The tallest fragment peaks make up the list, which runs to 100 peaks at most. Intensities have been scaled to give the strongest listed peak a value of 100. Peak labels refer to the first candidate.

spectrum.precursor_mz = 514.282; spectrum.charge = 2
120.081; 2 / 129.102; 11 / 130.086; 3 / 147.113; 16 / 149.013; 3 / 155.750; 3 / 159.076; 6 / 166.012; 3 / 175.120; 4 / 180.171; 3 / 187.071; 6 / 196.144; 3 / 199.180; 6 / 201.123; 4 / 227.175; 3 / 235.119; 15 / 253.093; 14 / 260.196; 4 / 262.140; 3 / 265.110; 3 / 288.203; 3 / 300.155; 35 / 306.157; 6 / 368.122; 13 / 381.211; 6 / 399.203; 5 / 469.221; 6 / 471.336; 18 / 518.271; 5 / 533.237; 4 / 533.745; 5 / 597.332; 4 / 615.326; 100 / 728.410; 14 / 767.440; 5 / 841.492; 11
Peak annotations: y1 (147.113); y3 (381.211); y4 (518.271); y5 (615.326); y6 (728.410); y7 (841.492); b2 (187.071); b3 (300.155); y1-H2O (129.102); y1-NH3 (130.086); a2 (159.076); LL-CO internal (199.180); LL internal (227.175); PH internal (235.119); PHA internal (306.157); PHAY internal (469.221)
Leading candidate: ADLLPHAYK - 99%
Formula: C48H74N12O13; Monoisotopic mass: 1026.5498 Da; Measured neutral mass: 1026.549 Da; Residues whose order the peaks leave open: A1-D2, A7-Y8

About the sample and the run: Species listed for the study: Spodoptera frugiperda and Trichoplusia ni. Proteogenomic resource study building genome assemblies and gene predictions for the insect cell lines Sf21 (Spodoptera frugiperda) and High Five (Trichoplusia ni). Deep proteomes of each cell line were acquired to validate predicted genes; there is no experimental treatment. The digesting enzyme was trypsin. Multiply charged fragments may be listed at their singly charged m/z, since the data were charge-deconvoluted.